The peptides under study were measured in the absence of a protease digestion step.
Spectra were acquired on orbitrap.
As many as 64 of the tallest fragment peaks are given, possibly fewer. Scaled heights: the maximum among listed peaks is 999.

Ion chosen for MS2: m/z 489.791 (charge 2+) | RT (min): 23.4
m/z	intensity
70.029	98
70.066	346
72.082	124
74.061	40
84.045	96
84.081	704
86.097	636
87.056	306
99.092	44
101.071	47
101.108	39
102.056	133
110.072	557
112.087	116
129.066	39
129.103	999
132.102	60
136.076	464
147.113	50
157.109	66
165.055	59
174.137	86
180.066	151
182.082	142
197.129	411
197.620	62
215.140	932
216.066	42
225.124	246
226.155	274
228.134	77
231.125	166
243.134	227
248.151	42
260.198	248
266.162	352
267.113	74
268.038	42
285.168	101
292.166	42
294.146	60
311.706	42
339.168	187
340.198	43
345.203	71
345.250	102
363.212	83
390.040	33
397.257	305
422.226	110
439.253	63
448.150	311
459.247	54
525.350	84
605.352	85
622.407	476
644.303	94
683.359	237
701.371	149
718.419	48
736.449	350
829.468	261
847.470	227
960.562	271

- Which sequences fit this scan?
  ELNPKHKL (0.99)

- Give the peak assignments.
  215.140 (a2); 84.081 (immonium K-17); 86.097 (immonium L/I); 110.072 (immonium H); 622.407 (y5); 266.162 (int KH); 736.449 (y6); 70.066 (immonium P); 87.056 (immonium N); 397.257 (y3); 226.155 (int PK); 829.468 (b7-18); 260.198 (y2); 225.124 (b2-18); 847.470 (b7); 243.134 (b2); 339.168 (b3-18); 701.371 (b6-18); 102.056 (a1); 84.045 (immonium E-18); 525.350 (y4); 363.212 (int PKH); 228.134 (int LN); 132.102 (y1); 340.198 (int NPK); 311.706 (y5^2); 101.108 (immonium K)

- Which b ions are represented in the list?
  b2 and b7.

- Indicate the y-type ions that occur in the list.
  y1, y2, y3, y4, y5 and y6.

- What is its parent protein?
  Protein O-mannosyl-transferase TMTC3 (TMTC3, Q6ZXV5), residues 626 to 633.

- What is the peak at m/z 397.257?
  What appears at m/z 397.257 is y3, namely the last 3 residues (HKL), charge 1+.